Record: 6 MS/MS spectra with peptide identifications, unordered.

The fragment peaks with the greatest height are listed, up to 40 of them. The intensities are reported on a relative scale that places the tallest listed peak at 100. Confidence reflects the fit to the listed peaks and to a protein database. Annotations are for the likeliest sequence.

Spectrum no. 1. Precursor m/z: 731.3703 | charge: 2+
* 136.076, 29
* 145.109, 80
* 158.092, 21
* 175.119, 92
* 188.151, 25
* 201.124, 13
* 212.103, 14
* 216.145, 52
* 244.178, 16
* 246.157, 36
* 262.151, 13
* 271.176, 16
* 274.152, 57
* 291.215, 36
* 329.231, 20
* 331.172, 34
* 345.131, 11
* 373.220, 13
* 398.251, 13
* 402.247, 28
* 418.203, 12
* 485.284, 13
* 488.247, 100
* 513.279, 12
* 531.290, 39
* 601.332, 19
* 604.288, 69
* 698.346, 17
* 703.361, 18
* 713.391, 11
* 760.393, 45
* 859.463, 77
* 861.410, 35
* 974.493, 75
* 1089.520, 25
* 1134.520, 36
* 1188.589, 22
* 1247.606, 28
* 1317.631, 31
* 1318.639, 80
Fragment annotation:
- y1 +R, 175.119
- y6, 698.346
- y7 +Y, 861.410
- y8 +L, 974.493
- y9 +D, 1089.520
- y10 +V, 1188.589
- b1 +(+144.10)-E, 274.152
- b2 +V, 373.220
- b3 +D, 488.247
- b4 +L, 601.332
- y1-NH3, 158.092
- a1, 246.157
- immonium Y, 136.076
- intact tag, 145.109
Rank 1: (+144.10)-EVDLYTGYTTR
Match probability: 99%
Mods: an iTRAQ 4-plex tag on the N-terminus; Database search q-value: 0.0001; Measured neutral mass: 1460.726 Da; Order taken from the database: T6-T10

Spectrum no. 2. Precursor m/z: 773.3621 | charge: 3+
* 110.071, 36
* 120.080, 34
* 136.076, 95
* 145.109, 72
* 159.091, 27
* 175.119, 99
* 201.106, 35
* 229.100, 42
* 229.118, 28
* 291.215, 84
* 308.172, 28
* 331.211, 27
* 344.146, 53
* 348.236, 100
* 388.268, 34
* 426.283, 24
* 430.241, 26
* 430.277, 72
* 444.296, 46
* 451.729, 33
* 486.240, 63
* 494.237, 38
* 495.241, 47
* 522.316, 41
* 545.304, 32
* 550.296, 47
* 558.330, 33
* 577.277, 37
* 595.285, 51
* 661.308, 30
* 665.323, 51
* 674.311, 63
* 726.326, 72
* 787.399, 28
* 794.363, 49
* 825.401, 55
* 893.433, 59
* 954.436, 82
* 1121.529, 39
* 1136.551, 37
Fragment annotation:
- y1 +K(+144.10), 291.215
- y2 +G, 348.236
- y4 +SD, 550.296
- y5 +D, 665.323
- y6 +E, 794.363
- y7 +V, 893.433
- b1 +(+144.10)-Y, 308.172
- b3 +DA, 494.237
- b4 +T, 595.285
- b5 +M, 726.326
- b6 +V, 825.401
- b7 +E, 954.436
- y2-NH3, 331.211
- y11-NH3(2+), 674.311
- b4-H2O, 577.277
- int(VE), 229.118
- int(VED), 344.146
- immonium Y, 136.076
- intact tag, 145.109
Rank 1: (+144.10)-YDATMVEINPM(+15.99)VEDSDGK(+144.10)
Match probability: 99%
Mods: an iTRAQ 4-plex tag on the N-terminus, oxidation on M11 and an iTRAQ 4-plex tag on K18; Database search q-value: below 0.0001; Measured neutral mass: 2317.064 Da; Order taken from the database: D2-A3, I8-M11, S15-D16

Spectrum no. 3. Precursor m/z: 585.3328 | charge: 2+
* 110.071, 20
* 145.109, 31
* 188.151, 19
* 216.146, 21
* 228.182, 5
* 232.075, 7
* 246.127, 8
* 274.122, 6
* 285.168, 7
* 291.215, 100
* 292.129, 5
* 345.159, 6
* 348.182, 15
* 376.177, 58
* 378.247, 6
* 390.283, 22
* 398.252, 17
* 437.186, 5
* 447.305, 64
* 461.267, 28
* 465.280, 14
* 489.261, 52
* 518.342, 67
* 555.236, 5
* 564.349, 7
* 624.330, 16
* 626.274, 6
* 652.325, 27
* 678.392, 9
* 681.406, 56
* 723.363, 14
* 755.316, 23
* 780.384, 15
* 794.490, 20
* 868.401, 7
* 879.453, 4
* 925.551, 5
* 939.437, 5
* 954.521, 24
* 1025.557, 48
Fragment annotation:
- y1 +K(+144.10), 291.215
- y2 +V, 390.283
- y3 +G, 447.305
- y4 +A, 518.342
- y5 +Y, 681.406
- y6 +L, 794.490
- y7 +C(+57.02), 954.521
- b1 +(+144.10)-A, 216.146
- b2 +C(+57.02), 376.177
- b3 +L, 489.261
- b4 +Y, 652.325
- b5 +A, 723.363
- b6 +G, 780.384
- b7 +V, 879.453
- a1, 188.151
- a2, 348.182
- a3, 461.267
- a4, 624.330
- int(C(+57.02)L-CO), 246.127
- int(C(+57.02)L), 274.122
- int(YAG), 292.129
- int(C(+57.02)LY), 437.186
- intact tag, 145.109
Rank 1: (+144.10)-AC(+57.02)LYAGVK(+144.10)
Match probability: 99%
Mods: an iTRAQ 4-plex tag on the N-terminus, carbamidomethylation on C2 and an iTRAQ 4-plex tag on K8; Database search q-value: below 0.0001; Measured neutral mass: 1168.651 Da; Order taken from the database: none

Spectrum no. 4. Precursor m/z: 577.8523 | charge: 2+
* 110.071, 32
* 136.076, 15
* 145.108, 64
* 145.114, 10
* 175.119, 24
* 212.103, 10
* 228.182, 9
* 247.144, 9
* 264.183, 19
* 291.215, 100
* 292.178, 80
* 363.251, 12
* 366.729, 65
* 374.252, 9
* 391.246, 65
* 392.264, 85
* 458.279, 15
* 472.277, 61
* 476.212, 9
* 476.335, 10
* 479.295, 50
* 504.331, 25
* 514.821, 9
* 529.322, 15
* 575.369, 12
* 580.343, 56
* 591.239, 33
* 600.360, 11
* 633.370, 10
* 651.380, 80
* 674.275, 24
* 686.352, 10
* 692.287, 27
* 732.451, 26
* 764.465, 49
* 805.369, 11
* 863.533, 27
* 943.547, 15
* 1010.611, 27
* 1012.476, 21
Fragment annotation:
- y1 +K(+144.10), 291.215
- y2 +T, 392.264
- y3 +S, 479.295
- y4 +T, 580.343
- y5 +A, 651.380
- y6 +I, 764.465
- y7 +V, 863.533
- b1 +(+144.10)-F, 292.178
- b2 +V, 391.246
- b3 +I, 504.331
- b4 +A, 575.369
- y2-H2O, 374.252
- y5-H2O, 633.370
- a1, 264.183
- a2, 363.251
- a3, 476.335
- intact tag, 145.108
Rank 1: (+144.10)-FVIATSTK(+144.10)
Match probability: 99%
Mods: an iTRAQ 4-plex tag on the N-terminus and an iTRAQ 4-plex tag on K8; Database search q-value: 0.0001; Measured neutral mass: 1153.690 Da; Order taken from the database: none

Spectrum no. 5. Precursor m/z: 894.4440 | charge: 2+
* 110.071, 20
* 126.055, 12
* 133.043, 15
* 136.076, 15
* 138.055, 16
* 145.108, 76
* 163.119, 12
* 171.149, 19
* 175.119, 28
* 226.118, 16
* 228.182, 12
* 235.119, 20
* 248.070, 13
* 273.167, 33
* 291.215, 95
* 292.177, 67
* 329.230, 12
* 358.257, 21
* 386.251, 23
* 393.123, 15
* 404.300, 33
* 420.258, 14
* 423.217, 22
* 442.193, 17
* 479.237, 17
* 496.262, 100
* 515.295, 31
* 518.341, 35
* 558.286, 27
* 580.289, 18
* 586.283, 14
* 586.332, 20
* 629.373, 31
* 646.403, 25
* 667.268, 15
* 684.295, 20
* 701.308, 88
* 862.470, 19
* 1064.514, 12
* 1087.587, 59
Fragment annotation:
- y1 +K(+144.10), 291.215
- y2 +I, 404.300
- y3 +N, 518.341
- y4 +Q, 646.403
- y6 +TD, 862.470
- y8 +PQ, 1087.587
- b1 +(+144.10)-F, 292.177
- b2 +M, 423.217
- b3 +Y, 586.283
- b4 +D, 701.308
- y4-NH3, 629.373
- a3, 558.286
- int(PQ), 226.118
- int(DPQT), 442.193
- int(PQTDQN), 684.295
- immonium Y, 136.076
- intact tag, 145.108
Rank 1: (+144.10)-FMYDPQTDQNIK(+144.10)
Match probability: 99%
Mods: an iTRAQ 4-plex tag on the N-terminus and an iTRAQ 4-plex tag on K12; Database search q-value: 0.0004; Measured neutral mass: 1786.873 Da; Order taken from the database: P5-Q6, T7-D8

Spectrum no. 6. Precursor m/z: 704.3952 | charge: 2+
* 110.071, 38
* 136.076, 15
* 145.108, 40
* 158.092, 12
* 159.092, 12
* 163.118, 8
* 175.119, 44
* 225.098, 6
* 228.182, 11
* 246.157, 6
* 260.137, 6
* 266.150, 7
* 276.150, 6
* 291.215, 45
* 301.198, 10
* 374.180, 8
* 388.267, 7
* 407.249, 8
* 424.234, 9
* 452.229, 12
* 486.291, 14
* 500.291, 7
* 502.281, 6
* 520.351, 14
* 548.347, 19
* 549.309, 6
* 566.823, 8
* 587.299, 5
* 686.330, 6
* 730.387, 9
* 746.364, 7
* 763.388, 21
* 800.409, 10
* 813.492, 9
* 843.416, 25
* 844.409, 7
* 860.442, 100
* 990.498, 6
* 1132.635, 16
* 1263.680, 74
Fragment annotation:
- y1 +R, 175.119
- y2 +A, 246.157
- y6, 763.388
- y7 +P, 860.442
- y8 +K(+144.10), 1132.635
- y8(2+), 566.823
- b1 +(+144.10)-M, 276.150
- b2 +K(+144.10), 548.347
- b5 +PPA, 813.492
- b5(2+), 407.249
- b6(2+) +W, 500.291
- y1-NH3, 158.092
- y6-NH3, 746.364
- y7-NH3, 843.416
- a2, 520.351
- int(PPA), 266.150
- int(PPAW), 452.229
- int(PPAWYA), 686.330
- immonium Y, 136.076
- immonium W, 159.092
- intact tag, 145.108
Rank 1: (+144.10)-MK(+144.10)PPAWYAR
Match probability: 99%
Mods: an iTRAQ 4-plex tag on the N-terminus and an iTRAQ 4-plex tag on K2; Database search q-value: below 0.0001; Measured neutral mass: 1406.776 Da; Order taken from the database: P4-A5

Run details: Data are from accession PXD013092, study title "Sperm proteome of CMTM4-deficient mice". Taxonomy: Mus musculus. Digestion: trypsin. For these measurements the instrument was Q Exactive.